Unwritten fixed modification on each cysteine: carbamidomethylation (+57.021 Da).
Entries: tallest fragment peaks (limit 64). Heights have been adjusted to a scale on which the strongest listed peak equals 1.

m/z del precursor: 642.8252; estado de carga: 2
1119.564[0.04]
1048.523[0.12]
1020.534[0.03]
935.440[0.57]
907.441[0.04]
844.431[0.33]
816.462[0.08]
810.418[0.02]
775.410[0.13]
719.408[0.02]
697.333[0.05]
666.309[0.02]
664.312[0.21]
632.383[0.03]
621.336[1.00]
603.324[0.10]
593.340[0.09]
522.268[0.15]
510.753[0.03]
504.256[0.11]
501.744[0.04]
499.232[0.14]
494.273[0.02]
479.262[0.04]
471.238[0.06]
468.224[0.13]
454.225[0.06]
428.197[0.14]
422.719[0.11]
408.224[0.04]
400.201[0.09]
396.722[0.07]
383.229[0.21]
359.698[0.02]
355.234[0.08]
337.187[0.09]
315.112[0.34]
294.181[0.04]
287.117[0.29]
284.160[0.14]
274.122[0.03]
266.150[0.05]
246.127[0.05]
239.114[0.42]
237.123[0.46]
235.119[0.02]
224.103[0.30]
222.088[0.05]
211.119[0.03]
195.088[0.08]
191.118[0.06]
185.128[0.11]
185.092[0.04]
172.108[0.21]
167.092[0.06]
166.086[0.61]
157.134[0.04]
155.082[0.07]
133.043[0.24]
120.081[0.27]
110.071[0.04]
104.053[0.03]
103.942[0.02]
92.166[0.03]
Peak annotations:
621.336  b6
166.086  y1
935.440  b9
237.123  y2
239.114  b2
315.112  internal PGC
120.081  imm(F)
133.043  imm(C(cam))
664.312  y6
383.229  internal PSVV
522.268  b5
499.232  internal PGCIA
428.197  internal PGCI
284.160  internal PSV
468.224  b9²⁺
775.410  b8
1048.523  b10
504.256  b5-H2O
185.128  internal IA
603.324  b6-H2O
593.340  a6
155.082  internal PG
167.092  y1 M+1
266.150  internal PSV-H2O
246.127  internal CI-CO
157.134  internal IA-CO
907.441  a9
1119.564  b11
185.092  internal PS
110.071  imm(H)
274.122  internal CI
1020.534  a10
211.119  a2
235.119  internal HP
359.698  b7²⁺
494.273  a5
Best hit: THPSVVPGCIAF 0.99
Modifications: only the fixed ones | Elemental formula: C58H89N15O16S | Calculated mass: 1283.6332 Da | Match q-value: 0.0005 | From protein: Vesicle-fusing ATPase (Nsf, P46460) | Location: 51-62 | Observed mass: 1283.636 Da | Cleavage: one end was not made by the enzyme | Order not fixed by the main ion series: T1-H2, P3-V5

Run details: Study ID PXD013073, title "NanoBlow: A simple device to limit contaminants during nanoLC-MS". The sample is from Mus musculus. Sample conditions: material: brain tryptic digest; dose: 500 ng peptide injected. Digested with trypsin. The mass spectrometer used was Q Exactive, with HCD as the fragmentation method.